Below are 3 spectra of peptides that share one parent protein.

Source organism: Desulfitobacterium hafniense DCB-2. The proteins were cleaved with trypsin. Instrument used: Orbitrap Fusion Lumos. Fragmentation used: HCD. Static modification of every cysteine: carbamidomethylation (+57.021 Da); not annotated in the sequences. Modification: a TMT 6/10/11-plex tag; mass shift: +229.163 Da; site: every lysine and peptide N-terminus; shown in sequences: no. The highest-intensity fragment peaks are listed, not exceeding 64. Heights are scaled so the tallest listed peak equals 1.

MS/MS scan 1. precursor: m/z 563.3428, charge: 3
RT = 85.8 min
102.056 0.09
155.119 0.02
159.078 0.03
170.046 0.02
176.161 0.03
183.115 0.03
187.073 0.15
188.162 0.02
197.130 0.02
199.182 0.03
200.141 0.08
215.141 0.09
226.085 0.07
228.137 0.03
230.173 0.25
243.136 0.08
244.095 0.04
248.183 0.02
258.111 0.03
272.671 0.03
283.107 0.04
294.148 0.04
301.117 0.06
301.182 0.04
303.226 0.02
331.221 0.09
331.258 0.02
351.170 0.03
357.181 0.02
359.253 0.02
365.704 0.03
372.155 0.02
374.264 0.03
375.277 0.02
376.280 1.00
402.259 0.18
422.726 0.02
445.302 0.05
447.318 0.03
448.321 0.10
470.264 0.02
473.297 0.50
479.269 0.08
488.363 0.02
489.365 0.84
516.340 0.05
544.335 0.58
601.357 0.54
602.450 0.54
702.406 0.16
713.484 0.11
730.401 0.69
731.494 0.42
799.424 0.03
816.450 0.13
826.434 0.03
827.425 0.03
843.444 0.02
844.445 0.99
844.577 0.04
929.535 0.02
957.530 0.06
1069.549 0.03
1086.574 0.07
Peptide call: TAAAGENIELIK
Match confidence: almost certain, 99%
Assignments:
102.056 0.09 <imm(E)>
155.119 0.02 <unassigned>
159.078 0.03 <internal-GE-28>
170.046 0.02 <unassigned>
176.161 0.03 <unassigned>
183.115 0.03 <unassigned>
187.073 0.15 <internal-GE>
188.162 0.02 <unassigned>
197.130 0.02 <unassigned>
199.182 0.03 <unassigned>
200.141 0.08 <internal-NI-28>
215.141 0.09 <internal-IE-28>
226.085 0.07 <internal-EN-18>
228.137 0.03 <internal-NI>
230.173 0.25 <whole tag>
243.136 0.08 <internal-IE>
244.095 0.04 <internal-EN>
248.183 0.02 <unassigned>
258.111 0.03 <internal-AGE>
272.671 0.03 <unassigned>
283.107 0.04 <internal-GEN-18>
294.148 0.04 <unassigned>
301.117 0.06 <internal-GEN>
301.182 0.04 <unassigned>
303.226 0.02 <a1>
331.221 0.09 <b1>
331.258 0.02 <unassigned>
351.170 0.03 <unassigned>
357.181 0.02 <internal-ENI>
359.253 0.02 <y1-17>
365.704 0.03 <unassigned>
372.155 0.02 <internal-AGEN>
374.264 0.03 <a2>
375.277 0.02 <unassigned>
376.280 1.00 <y1>
402.259 0.18 <b2>
422.726 0.02 <unassigned>
445.302 0.05 <a3>
447.318 0.03 <unassigned>
448.321 0.10 <unassigned>
470.264 0.02 <internal-NIEL>
473.297 0.50 <b3>
479.269 0.08 <unassigned>
488.363 0.02 <unassigned>
489.365 0.84 <y2>
516.340 0.05 <a4>
544.335 0.58 <b4>
601.357 0.54 <b5>
602.450 0.54 <y3>
702.406 0.16 <a6>
713.484 0.11 <y4-18>
730.401 0.69 <b6>
731.494 0.42 <y4>
799.424 0.03 <unassigned>
816.450 0.13 <a7>
826.434 0.03 <b7-18>
827.425 0.03 <b7-17>
843.444 0.02 <unassigned>
844.445 0.99 <b7>
844.577 0.04 <y5>
929.535 0.02 <a8>
957.530 0.06 <b8>
1069.549 0.03 <b9-17>
1086.574 0.07 <b9>

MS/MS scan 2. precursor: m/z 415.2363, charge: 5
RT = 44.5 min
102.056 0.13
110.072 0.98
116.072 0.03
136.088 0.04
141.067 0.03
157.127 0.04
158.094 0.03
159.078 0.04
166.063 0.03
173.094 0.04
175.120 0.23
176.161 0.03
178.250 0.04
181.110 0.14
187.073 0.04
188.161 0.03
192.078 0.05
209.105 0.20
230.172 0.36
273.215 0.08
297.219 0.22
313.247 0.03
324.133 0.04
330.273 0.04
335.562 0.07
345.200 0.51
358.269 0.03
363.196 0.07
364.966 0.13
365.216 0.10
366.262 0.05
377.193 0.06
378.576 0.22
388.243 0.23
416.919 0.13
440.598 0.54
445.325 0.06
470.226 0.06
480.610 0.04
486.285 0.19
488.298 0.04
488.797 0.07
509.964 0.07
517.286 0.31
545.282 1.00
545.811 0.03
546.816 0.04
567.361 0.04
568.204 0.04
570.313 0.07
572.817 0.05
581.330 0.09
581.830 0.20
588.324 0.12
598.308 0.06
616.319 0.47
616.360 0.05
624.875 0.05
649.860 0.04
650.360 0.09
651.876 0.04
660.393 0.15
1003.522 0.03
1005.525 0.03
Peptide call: DAEAHADEDKKR
Match confidence: almost certain, 99%
Assignments:
102.056 0.13 <imm(E)>
110.072 0.98 <imm(H)>
116.072 0.03 <unassigned>
136.088 0.04 <unassigned>
141.067 0.03 <unassigned>
157.127 0.04 <unassigned>
158.094 0.03 <y1-17>
159.078 0.04 <internal-AD-28>
166.063 0.03 <unassigned>
173.094 0.04 <unassigned>
175.120 0.23 <y1>
176.161 0.03 <unassigned>
178.250 0.04 <unassigned>
181.110 0.14 <internal-AH-28>
187.073 0.04 <internal-AD>
188.161 0.03 <unassigned>
192.078 0.05 <unassigned>
209.105 0.20 <internal-AH>
230.172 0.36 <whole tag>
273.215 0.08 <unassigned>
297.219 0.22 <y3(3+)>
313.247 0.03 <unassigned>
324.133 0.04 <internal-HAD>
330.273 0.04 <unassigned>
335.562 0.07 <y4(3+)>
345.200 0.51 <b1>
358.269 0.03 <unassigned>
363.196 0.07 <unassigned>
364.966 0.13 <unassigned>
365.216 0.10 <unassigned>
366.262 0.05 <unassigned>
377.193 0.06 <b5(2+)>
378.576 0.22 <y5(3+)>
388.243 0.23 <a2>
416.919 0.13 <y6(3+)>
440.598 0.54 <y7(3+)>
445.325 0.06 <y3(2+)>
470.226 0.06 <b7(2+)>
480.610 0.04 <unassigned>
486.285 0.19 <y8(3+)>
488.298 0.04 <unassigned>
488.797 0.07 <unassigned>
509.964 0.07 <y9(3+)>
517.286 0.31 <a3>
545.282 1.00 <b3>
545.811 0.03 <unassigned>
546.816 0.04 <unassigned>
567.361 0.04 <y5(2+)>
568.204 0.04 <unassigned>
570.313 0.07 <unassigned>
572.817 0.05 <unassigned>
581.330 0.09 <unassigned>
581.830 0.20 <unassigned>
588.324 0.12 <a4>
598.308 0.06 <b4-18>
616.319 0.47 <b4>
616.360 0.05 <y6-17(2+)>
624.875 0.05 <y6(2+)>
649.860 0.04 <unassigned>
650.360 0.09 <unassigned>
651.876 0.04 <y7-17(2+)>
660.393 0.15 <y7(2+)>
1003.522 0.03 <unassigned>
1005.525 0.03 <unassigned>

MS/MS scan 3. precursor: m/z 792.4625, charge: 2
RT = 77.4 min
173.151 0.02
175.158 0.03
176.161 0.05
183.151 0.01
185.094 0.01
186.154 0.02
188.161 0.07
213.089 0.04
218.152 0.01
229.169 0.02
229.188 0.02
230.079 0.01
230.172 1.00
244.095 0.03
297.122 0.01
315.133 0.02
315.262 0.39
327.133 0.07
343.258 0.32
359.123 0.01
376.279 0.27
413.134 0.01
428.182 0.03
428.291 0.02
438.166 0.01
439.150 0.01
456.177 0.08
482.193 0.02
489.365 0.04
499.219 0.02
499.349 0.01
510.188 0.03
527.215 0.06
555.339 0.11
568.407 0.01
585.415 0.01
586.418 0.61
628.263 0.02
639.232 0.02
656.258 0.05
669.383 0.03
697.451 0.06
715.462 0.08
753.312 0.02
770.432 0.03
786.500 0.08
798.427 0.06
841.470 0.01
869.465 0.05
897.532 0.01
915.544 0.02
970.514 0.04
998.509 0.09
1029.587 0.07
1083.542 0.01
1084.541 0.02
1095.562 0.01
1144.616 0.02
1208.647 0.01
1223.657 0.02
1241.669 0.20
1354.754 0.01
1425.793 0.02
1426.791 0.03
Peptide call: IPDNEAEPIK
Match confidence: almost certain, 99%
Assignments:
173.151 0.02 <unassigned>
175.158 0.03 <unassigned>
176.161 0.05 <unassigned>
183.151 0.01 <unassigned>
185.094 0.01 <internal-PD-28>
186.154 0.02 <unassigned>
188.161 0.07 <unassigned>
213.089 0.04 <internal-PD>
218.152 0.01 <unassigned>
229.169 0.02 <unassigned>
229.188 0.02 <unassigned>
230.079 0.01 <internal-DN>
230.172 1.00 <whole tag>
244.095 0.03 <internal-NE>
297.122 0.01 <internal-NEA-18>
315.133 0.02 <internal-NEA>
315.262 0.39 <a1>
327.133 0.07 <internal-PDN>
343.258 0.32 <b1>
359.123 0.01 <internal-DNE>
376.279 0.27 <y1>
413.134 0.01 <unassigned>
428.182 0.03 <unassigned>
428.291 0.02 <unassigned>
438.166 0.01 <unassigned>
439.150 0.01 <unassigned>
456.177 0.08 <internal-PDNE>
482.193 0.02 <unassigned>
489.365 0.04 <y2>
499.219 0.02 <unassigned>
499.349 0.01 <unassigned>
510.188 0.03 <unassigned>
527.215 0.06 <internal-PDNEA>
555.339 0.11 <b3>
568.407 0.01 <y3-18>
585.415 0.01 <unassigned>
586.418 0.61 <y3>
628.263 0.02 <unassigned>
639.232 0.02 <unassigned>
656.258 0.05 <internal-PDNEAE>
669.383 0.03 <b4>
697.451 0.06 <y4-18>
715.462 0.08 <y4>
753.312 0.02 <unassigned>
770.432 0.03 <a5>
786.500 0.08 <y5>
798.427 0.06 <b5>
841.470 0.01 <a6>
869.465 0.05 <b6>
897.532 0.01 <y6-18>
915.544 0.02 <y6>
970.514 0.04 <a7>
998.509 0.09 <b7>
1029.587 0.07 <y7>
1083.542 0.01 <unassigned>
1084.541 0.02 <unassigned>
1095.562 0.01 <b8>
1144.616 0.02 <y8>
1208.647 0.01 <b9>
1223.657 0.02 <y9-18>
1241.669 0.20 <y9>
1354.754 0.01 <unassigned>
1425.793 0.02 <unassigned>
1426.791 0.03 <unassigned>

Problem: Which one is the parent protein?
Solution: Chaperone protein DnaK (dnaK, B8FUN4).

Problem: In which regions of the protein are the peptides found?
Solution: DAEAHADEDKKR (489-500), IPDNEAEPIK (528-537), TAAAGENIELIK (545-556).

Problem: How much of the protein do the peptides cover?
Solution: 34 of the 614 residues, or 6%.